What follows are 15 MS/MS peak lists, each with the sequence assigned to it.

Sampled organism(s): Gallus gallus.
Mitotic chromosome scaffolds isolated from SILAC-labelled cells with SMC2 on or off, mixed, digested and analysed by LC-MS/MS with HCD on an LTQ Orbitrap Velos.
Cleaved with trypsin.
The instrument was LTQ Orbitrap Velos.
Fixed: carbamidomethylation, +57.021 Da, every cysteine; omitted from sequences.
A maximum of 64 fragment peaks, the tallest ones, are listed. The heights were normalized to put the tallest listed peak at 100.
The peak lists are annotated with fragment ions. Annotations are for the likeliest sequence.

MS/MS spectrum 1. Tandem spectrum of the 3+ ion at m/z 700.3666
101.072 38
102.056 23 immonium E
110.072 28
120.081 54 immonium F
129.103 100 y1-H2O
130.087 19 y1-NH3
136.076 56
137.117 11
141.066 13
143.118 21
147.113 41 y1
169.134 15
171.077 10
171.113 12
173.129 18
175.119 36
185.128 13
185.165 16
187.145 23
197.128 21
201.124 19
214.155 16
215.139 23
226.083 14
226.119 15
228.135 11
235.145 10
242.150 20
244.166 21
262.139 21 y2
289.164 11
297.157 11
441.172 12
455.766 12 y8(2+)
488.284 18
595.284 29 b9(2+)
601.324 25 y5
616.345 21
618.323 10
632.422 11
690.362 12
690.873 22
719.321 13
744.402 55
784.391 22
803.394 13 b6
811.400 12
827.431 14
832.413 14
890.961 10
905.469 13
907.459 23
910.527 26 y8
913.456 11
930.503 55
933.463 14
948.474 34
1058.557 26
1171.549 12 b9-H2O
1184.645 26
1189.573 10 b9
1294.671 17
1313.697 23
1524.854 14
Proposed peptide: LREPFCEKEPVLPIEDK - good, 90%

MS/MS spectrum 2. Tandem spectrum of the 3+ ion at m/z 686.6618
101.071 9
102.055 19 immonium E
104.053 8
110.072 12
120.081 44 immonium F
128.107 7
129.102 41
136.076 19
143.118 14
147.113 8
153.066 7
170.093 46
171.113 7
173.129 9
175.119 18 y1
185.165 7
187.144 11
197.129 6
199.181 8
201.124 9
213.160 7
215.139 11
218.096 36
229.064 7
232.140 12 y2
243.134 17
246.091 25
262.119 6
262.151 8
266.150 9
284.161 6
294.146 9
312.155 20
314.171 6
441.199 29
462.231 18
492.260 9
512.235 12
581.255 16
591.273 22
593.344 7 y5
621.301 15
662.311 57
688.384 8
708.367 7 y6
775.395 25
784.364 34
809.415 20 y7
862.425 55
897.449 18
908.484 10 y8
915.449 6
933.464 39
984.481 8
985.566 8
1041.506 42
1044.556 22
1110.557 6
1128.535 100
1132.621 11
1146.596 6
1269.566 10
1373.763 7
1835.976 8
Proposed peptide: FTNDRNECIVTDFTIGR - good, 90%

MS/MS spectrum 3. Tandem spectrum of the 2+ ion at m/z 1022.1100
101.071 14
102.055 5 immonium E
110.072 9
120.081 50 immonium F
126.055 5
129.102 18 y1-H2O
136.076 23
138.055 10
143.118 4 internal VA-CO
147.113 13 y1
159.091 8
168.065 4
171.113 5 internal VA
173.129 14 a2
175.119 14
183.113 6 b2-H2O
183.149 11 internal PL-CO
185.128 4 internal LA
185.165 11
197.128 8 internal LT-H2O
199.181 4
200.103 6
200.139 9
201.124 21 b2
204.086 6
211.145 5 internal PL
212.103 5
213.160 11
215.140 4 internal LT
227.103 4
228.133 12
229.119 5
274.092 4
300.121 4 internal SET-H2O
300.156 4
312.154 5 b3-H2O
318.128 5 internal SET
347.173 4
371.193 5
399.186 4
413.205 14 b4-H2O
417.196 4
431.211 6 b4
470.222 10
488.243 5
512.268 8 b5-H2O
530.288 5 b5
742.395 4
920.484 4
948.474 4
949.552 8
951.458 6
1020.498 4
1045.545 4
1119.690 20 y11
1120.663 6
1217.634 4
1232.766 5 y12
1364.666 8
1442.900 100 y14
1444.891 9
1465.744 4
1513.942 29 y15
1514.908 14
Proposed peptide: LSETVAPLLGLTSILALGFK - good, 90%

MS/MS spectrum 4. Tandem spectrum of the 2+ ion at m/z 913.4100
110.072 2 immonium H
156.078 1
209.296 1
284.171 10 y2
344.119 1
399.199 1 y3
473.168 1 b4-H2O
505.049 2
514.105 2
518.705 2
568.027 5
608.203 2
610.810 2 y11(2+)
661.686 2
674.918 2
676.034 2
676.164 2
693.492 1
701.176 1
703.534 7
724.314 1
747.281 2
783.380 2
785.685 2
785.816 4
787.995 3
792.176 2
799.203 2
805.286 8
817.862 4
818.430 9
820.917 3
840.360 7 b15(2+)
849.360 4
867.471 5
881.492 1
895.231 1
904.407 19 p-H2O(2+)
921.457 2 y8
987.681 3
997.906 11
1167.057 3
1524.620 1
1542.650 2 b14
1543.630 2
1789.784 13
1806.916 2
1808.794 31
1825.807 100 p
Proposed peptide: EMTEDNGKGSHLQDHK - good, 90%

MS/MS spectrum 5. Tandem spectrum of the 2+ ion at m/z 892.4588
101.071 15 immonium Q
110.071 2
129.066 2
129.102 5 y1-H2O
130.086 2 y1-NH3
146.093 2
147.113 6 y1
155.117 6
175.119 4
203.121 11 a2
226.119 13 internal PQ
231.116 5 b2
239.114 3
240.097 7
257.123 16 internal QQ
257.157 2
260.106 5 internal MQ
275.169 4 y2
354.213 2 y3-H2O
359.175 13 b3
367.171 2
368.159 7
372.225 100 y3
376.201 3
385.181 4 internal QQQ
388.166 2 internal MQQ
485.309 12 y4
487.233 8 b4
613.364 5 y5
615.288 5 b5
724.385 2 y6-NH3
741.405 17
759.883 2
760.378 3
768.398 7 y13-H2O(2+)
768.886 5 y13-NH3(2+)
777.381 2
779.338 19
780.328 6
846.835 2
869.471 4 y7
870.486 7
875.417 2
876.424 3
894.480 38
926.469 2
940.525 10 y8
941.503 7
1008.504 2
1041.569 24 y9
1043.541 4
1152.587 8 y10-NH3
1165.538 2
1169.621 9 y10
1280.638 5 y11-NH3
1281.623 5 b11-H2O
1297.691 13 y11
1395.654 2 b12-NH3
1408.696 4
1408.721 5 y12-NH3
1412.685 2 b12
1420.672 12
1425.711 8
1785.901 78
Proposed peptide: VMQQQQTAQQQLPQK - firm, 99%

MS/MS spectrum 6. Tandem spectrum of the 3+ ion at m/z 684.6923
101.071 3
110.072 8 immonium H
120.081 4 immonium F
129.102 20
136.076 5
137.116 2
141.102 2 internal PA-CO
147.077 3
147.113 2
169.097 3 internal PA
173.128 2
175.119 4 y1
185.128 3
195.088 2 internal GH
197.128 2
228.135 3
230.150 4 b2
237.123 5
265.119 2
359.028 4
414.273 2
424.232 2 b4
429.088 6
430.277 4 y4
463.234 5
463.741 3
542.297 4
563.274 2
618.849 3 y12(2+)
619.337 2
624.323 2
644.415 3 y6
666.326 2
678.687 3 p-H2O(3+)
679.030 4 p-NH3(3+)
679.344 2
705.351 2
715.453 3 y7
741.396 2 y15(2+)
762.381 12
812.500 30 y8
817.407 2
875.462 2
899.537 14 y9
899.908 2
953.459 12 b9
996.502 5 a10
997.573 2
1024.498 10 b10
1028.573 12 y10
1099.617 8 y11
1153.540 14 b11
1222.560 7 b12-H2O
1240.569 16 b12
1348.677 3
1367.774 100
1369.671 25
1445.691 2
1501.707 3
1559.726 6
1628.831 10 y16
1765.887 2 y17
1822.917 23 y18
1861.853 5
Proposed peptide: TKGHFSTGHAESPATIVVGR - firm, 99%

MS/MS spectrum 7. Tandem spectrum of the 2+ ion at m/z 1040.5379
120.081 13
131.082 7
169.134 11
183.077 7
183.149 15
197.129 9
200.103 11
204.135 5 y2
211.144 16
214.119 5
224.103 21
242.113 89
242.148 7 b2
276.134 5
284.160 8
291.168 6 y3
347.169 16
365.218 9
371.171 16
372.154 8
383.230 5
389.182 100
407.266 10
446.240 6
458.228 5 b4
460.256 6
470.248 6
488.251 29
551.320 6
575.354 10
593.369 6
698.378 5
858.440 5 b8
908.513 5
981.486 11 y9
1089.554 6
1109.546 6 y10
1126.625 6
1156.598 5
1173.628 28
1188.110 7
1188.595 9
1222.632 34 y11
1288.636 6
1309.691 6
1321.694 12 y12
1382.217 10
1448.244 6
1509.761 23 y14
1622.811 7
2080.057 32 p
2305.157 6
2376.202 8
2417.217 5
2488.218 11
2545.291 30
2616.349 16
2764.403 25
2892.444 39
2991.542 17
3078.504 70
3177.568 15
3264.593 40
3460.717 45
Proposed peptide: IQDTLGMVLQYAEDVLSGK - good, 90%

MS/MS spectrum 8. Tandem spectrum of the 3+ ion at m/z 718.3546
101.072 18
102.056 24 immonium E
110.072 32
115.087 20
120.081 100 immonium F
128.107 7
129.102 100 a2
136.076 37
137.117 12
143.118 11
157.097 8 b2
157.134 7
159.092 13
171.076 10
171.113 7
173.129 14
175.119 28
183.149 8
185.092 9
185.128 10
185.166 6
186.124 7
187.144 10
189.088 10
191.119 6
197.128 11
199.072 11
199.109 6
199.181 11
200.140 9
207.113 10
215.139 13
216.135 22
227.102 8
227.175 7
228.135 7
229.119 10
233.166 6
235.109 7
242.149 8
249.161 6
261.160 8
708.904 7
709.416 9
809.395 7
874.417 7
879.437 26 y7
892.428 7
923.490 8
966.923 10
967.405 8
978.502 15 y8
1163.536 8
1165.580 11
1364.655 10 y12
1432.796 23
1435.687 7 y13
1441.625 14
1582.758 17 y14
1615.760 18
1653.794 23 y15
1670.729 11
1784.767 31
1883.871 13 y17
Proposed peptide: GVITEAFAGDDVVADFNREK - good, 90%

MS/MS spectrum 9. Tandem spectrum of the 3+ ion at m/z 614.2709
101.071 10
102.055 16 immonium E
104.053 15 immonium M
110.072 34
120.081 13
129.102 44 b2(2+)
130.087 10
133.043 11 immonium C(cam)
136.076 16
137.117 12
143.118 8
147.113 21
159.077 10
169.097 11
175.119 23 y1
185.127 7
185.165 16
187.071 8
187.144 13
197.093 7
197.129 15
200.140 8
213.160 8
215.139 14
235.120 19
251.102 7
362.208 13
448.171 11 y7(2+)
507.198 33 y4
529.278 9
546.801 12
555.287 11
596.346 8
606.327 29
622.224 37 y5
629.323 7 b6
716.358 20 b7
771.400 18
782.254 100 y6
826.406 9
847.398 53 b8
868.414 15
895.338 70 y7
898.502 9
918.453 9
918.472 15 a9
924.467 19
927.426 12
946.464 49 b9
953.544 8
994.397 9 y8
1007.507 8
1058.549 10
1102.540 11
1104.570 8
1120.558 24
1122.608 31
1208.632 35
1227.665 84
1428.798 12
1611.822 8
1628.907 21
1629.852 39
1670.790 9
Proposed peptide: KKGDAESMVLCDGCDR - firm, 99%

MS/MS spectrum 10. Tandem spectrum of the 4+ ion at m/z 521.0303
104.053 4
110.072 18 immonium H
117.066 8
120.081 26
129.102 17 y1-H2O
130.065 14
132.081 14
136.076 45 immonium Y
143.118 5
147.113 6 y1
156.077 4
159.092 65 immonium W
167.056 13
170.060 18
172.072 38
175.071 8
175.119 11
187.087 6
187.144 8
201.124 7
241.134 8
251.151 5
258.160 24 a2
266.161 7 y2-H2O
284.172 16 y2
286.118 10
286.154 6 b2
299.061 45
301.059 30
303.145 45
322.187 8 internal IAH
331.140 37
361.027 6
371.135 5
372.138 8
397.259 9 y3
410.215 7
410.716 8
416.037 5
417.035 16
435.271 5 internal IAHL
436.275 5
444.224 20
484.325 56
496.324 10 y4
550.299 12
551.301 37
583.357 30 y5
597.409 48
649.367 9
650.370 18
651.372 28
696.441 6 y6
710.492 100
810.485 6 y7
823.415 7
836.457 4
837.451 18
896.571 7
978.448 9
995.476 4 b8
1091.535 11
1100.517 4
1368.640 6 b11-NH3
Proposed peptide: WVDIAHLCLYNLSVIHK - firm, 99%

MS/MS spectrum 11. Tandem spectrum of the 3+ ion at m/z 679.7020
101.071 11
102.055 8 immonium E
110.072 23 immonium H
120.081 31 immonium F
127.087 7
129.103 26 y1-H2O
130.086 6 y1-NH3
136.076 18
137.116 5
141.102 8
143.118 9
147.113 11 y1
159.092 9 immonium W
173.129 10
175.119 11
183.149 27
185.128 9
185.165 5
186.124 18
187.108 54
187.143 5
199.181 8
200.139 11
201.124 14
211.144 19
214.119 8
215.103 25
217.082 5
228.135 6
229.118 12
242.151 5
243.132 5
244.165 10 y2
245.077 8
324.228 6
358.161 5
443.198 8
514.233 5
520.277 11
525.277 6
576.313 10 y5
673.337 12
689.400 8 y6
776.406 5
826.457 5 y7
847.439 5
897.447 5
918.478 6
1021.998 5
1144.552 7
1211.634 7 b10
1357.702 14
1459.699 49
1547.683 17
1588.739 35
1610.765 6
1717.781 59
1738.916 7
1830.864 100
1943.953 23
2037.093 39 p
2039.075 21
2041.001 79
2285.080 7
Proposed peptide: LWLERDSPITHIAFNPK - good, 90%

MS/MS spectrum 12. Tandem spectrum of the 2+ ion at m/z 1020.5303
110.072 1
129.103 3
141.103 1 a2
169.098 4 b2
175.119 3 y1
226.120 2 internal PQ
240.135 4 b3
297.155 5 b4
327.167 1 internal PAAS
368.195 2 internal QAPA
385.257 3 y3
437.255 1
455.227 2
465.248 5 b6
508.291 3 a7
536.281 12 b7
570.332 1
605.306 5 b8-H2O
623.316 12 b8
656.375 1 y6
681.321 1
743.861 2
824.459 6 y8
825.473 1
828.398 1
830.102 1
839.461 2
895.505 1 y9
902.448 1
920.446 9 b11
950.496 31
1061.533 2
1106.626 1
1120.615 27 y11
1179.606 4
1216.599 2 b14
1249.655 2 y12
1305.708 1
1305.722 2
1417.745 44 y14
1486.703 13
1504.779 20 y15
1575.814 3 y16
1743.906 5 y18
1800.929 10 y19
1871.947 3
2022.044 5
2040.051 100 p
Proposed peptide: PAAGPAASPAEPQAPAAAEPLR - firm, 99%

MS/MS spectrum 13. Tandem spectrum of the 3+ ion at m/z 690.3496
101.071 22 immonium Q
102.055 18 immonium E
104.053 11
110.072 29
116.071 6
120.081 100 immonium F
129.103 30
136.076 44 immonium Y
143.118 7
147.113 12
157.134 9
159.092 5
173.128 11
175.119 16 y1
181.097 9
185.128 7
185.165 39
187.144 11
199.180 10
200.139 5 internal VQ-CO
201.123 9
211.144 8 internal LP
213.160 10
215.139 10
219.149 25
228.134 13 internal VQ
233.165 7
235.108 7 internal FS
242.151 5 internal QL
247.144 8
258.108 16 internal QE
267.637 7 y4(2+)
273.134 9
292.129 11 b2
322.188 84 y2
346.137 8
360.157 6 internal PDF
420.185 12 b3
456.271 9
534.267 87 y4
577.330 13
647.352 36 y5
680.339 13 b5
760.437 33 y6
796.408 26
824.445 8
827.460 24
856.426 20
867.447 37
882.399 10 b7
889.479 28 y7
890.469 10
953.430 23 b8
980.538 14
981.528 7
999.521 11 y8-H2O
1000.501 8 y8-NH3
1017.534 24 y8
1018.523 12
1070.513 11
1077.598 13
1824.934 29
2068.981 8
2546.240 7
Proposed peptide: YQQLFSDAVQELLPDFR - firm, 99%

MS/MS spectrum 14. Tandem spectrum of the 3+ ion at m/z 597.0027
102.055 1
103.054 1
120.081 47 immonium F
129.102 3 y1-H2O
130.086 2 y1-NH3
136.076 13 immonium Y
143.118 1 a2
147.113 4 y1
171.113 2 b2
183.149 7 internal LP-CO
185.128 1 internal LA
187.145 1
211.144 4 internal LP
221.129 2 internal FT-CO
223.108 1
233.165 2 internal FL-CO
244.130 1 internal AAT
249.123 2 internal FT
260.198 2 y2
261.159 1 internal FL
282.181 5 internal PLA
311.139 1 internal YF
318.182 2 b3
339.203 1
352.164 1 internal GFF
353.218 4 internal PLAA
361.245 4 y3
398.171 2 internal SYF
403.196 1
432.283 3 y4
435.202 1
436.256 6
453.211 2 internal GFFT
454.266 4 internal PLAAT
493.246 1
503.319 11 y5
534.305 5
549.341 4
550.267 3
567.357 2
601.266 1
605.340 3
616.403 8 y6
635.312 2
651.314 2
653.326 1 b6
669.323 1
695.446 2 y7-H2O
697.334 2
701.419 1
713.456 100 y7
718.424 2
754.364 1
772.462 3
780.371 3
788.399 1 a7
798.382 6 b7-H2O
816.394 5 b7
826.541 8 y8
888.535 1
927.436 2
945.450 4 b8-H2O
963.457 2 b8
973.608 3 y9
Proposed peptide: LGFFTSYFLPLAATLK - firm, 99%

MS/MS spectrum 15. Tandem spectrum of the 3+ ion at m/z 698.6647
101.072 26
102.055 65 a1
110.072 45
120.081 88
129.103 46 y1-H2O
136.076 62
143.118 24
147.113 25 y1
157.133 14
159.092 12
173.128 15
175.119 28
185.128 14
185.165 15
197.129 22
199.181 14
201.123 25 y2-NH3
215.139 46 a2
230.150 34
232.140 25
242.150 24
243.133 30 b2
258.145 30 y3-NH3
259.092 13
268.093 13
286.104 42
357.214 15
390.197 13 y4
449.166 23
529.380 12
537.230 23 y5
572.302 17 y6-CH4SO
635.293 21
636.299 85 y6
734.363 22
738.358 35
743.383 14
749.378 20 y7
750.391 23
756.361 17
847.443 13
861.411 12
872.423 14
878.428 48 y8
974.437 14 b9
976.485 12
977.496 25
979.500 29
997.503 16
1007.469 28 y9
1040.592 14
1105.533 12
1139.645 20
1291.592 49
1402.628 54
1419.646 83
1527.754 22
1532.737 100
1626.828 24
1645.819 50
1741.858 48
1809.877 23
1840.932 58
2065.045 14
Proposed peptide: ELSEESLEGLEEIVM[Oxidation]DGAK - firm, 99%